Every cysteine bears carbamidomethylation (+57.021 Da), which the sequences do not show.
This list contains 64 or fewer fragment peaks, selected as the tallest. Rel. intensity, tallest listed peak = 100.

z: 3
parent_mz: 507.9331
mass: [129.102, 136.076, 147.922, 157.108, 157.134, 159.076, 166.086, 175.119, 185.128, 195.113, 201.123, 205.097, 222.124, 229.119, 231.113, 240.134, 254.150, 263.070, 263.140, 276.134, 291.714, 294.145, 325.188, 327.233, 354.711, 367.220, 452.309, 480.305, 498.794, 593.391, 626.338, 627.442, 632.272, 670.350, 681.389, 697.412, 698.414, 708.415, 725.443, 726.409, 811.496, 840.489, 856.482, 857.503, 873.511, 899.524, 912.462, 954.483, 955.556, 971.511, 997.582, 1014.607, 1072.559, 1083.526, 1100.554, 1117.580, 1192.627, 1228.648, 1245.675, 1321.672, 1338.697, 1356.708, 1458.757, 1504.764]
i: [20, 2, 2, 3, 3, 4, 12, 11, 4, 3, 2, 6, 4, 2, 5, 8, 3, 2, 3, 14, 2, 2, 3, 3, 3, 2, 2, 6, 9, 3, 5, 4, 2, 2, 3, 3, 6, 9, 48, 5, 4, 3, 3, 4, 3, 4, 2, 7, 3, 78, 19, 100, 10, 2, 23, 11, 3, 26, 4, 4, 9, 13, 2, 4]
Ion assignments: 166.086: y1, 294.145: y2, 157.108: b2^2, 725.443: b6, 856.482: b7, 971.511: b8, 1100.554: b9, 1228.648: b10, 1356.708: b11, 276.134: y2-H2O, 367.220: b3-NH3, 480.305: b4-NH3, 593.391: b5-NH3, 708.415: b6-NH3, 354.711: b6-NH3^2, 954.483: b8-NH3, 1083.526: b9-NH3, 1338.697: b11-H2O, 670.350: b11-NH3^2, 1072.559: a9, 157.134: internal AI-CO, 185.128: internal AI, 201.123: internal LD-CO, 229.119: internal LD
Proposed sequence: RRAILDMDEKQF
Reliability: 99%
Could also be: nothing close
PTMs: none; Chemical formula: C65H108N20O20S; Monoisotopic mass: 1520.7769 Da; Mass error: +0.3 ppm; Bonds covered: 7 of 11; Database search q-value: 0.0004; From protein: Proteasome activator complex subunit 3 (psme-3, Q95PZ7); Protein positions: 197-208; Neutral mass: 1520.777 Da; Order not shown by the fragments: A3-D6

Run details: Source organism: Caenorhabditis elegans. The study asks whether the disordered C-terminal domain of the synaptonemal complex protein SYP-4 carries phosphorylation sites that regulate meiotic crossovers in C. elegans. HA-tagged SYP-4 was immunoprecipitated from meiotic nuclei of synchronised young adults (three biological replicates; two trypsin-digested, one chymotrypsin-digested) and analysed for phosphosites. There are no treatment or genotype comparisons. The digestion used chymotrypsin.